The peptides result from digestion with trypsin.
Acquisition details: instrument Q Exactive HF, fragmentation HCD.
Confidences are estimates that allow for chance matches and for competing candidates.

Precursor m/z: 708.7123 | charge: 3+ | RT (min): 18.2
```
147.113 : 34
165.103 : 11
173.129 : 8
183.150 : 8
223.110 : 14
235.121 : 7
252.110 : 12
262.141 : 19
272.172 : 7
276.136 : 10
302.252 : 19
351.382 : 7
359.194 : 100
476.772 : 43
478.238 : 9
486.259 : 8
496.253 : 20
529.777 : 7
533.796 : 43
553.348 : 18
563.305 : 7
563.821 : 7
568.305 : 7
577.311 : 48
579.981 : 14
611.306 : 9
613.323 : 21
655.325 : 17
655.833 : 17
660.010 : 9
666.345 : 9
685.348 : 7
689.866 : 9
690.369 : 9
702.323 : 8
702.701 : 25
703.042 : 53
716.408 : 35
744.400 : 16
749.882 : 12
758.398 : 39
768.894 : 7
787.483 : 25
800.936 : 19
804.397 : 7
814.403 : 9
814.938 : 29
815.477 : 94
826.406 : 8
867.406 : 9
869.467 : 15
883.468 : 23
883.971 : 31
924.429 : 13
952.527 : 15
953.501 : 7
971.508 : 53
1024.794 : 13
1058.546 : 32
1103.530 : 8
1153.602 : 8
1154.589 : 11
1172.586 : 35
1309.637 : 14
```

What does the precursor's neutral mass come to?
From (m/z − 1.00728) × 3 we get 2123.115 Da.

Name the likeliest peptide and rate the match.
* RTPVVYVHNSPGAHLHPDK	0.99

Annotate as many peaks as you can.
y1 147.113, int HP 235.121, int HN 252.110, y2 262.141, y3 359.194, b8(2+) 476.772, y4-18 478.238, y9(2+) 486.259, y4 496.253, y10(2+) 529.777, b9(2+) 533.796, b5 553.348, b10-18(2+) 568.305, b10(2+) 577.311, int PGAHLH 613.323, y12(2+) 655.325, y12(2+)+i 655.833, b13(2+) 689.866, b13(2+)+i 690.369, prec-18(3+) 702.701, prec-17(3+) 703.042, b6 716.408, b14-17(2+) 749.882, b14(2+) 758.398, a7 787.483, b15(2+) 814.938, b7 815.477, b16(2+) 883.468, b16(2+)+i 883.971, b8 952.527, y9-18 953.501, y9 971.508, y10 1058.546, b10 1153.602, y11 1172.586, y12 1309.637

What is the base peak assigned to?
The peak at m/z 359.194 is y3: the last 3 residues (PDK), charge 1+.

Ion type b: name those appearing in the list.
b5, b6, b7, b8, b9, b10, b13, b14, b15 and b16.

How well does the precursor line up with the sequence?
The theoretical m/z is 708.7081, which gives an error of +5.9 ppm.

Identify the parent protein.
EGF-like domain-containing protein (A0A9L0TCU4), residues 114 to 132.